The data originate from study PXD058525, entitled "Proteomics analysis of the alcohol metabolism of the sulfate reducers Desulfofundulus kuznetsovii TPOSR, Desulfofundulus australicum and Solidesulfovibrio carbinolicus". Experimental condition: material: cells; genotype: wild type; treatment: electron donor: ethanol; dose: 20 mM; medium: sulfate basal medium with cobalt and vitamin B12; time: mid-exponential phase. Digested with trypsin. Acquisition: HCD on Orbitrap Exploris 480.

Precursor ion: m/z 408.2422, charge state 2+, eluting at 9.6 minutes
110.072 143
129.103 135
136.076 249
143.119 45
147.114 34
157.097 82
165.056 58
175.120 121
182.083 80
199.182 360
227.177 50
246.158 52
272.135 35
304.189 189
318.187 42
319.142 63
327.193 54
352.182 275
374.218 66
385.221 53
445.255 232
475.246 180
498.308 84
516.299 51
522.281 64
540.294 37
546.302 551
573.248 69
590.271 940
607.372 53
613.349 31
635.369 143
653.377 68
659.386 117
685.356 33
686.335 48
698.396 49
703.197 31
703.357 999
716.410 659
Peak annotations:
y1 +R	175.120
y2 +A	246.158
y3 +Q	374.218
y4 +A	445.255
y5 +T	546.302
y6 +L	659.386
y7 +G	716.410
b2 +VG	157.097
y7-H2O	698.396
a2	129.103
ID: VGLTAQAR (confidence 99%)
Monoisotopic mass: 814.4661 Da
Mass error: +4.6 ppm
Bonds covered: 7 of 7
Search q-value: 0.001
From protein: Macrolide ABC transporter ATP-binding protein (C3Y92_12570, A0A4P6HN13)
Location: 141-148
Observed mass: 814.470 Da
Order not shown by the fragments: none